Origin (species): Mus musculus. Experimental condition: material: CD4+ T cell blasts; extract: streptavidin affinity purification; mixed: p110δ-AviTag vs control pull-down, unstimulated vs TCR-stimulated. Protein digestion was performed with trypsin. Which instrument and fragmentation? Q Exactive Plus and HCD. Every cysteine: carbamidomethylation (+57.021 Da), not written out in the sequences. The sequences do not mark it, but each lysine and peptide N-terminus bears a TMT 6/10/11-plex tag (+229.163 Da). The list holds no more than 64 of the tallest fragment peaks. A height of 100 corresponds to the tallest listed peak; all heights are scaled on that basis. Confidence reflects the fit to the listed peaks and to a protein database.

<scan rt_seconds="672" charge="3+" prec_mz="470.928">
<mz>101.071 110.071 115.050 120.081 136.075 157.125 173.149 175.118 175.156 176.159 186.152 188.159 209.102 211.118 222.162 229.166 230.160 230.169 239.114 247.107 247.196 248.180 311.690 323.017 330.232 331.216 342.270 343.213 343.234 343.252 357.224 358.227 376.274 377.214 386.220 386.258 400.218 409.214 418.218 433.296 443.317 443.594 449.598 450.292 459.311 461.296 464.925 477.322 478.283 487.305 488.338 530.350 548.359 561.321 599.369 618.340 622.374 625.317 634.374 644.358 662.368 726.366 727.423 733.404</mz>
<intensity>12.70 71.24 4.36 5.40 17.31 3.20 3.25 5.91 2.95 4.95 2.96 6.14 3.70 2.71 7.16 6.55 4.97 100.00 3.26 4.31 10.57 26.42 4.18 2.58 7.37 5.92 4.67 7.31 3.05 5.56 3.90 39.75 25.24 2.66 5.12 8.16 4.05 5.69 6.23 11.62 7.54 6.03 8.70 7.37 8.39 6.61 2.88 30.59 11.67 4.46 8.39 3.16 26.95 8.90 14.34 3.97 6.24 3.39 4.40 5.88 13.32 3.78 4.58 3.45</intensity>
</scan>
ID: TFM(+15.99)THATK, probability 99%
Formula: C57[13C]8H105N13[15N]2O17S
Theoretical neutral mass: 1409.7743 Da
Intensity explained: 52%
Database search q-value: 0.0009
Order not fixed by the main ion series: none
Marked peaks:
- H immonium, 110.07
- F immonium, 120.08
- y2-H2O++, 230.16
- intact tag, 230.17
- b1, 331.22
- y4++, 343.21
- y1, 376.27
- prec-CH4SO+++, 449.60
- a2, 450.29
- y2-H2O, 459.31
- prec-H2O+++, 464.93
- y2, 477.32
- b2, 478.28
- y3-H2O, 530.35
- y3, 548.36
- b3-CH4SO, 561.32
- b3, 625.32
- b4-CH4SO, 662.37
- b4, 726.37